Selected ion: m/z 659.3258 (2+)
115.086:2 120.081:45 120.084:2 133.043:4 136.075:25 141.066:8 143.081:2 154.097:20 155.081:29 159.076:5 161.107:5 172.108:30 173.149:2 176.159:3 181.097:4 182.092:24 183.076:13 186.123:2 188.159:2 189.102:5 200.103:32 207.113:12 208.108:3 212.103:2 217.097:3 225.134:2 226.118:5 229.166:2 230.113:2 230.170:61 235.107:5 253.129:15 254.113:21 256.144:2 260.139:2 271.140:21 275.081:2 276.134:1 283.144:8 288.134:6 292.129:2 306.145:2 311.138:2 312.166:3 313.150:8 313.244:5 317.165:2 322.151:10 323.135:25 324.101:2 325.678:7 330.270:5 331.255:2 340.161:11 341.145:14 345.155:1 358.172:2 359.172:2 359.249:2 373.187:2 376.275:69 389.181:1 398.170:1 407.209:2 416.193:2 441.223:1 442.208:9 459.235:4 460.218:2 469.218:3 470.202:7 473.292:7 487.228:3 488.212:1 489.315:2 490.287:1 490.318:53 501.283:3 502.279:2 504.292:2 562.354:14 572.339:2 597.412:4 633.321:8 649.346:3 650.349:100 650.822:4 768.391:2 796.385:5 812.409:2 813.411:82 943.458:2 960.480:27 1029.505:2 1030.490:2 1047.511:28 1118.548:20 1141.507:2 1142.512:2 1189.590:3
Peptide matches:
* QAASFYC[Carbamidomethyl]NK[TMT6plex], 99%
Modifications: carbamidomethylation on C7 and a TMT 6/10/11-plex tag on K9 | Theoretical neutral mass: 1316.6386 Da | Mass error: -1.2 ppm | Bond coverage: 8 of 8 | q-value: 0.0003 | Source protein: 4-hydroxyphenylpyruvate dioxygenase (Hpd, P49429) | Neutral mass: 1316.637 Da | Stretches of unproven order: none
Fragment assignments: {"115.086": "AA-CO internal", "120.081": "F immonium", "133.043": "C(cam) immonium", "136.075": "Y immonium", "141.066": "AS-H2O internal", "143.081": "AA internal", "159.076": "AS internal", "172.108": "a2", "182.092": "b2-H2O", "183.076": "b2-NH3", "200.103": "b2", "207.113": "SF-CO internal", "212.103": "AAS-H2O internal", "217.097": "SF-H2O internal", "230.113": "AAS internal", "230.170": "cleaved tag", "235.107": "SF internal", "253.129": "b3-H2O", "254.113": "b3-NH3", "271.140": "b3", "275.081": "C[Carbamidomethyl]N internal", "283.144": "FY-CO internal", "288.134": "ASF-H2O internal", "306.145": "ASF internal", "311.138": "FY internal", "324.101": "YC[Carbamidomethyl] internal", "340.161": "b4-H2O", "341.145": "b4-NH3", "358.172": "b4", "359.249": "y1-NH3", "376.275": "y1", "398.170": "SFY internal", "407.209": "y4^2", "473.292": "y2-NH3", "487.228": "b5-H2O", "488.212": "b5-NH3", "490.318": "y2", "633.321": "y3-NH3", "650.349": "y3", "796.385": "y4-NH3", "813.411": "y4", "943.458": "y5-NH3", "960.480": "y5", "1029.505": "y6-H2O", "1030.490": "y6-NH3", "1047.511": "y6", "1118.548": "y7", "1189.590": "y8"}

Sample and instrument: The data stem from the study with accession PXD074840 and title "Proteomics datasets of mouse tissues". This one is from Mus musculus. Experimental condition: strain: C57BL/6N; sex: male and female mixed in TMT set. The proteins had been digested by trypsin. Instrument and fragmentation method: Orbitrap Exploris 240, HCD.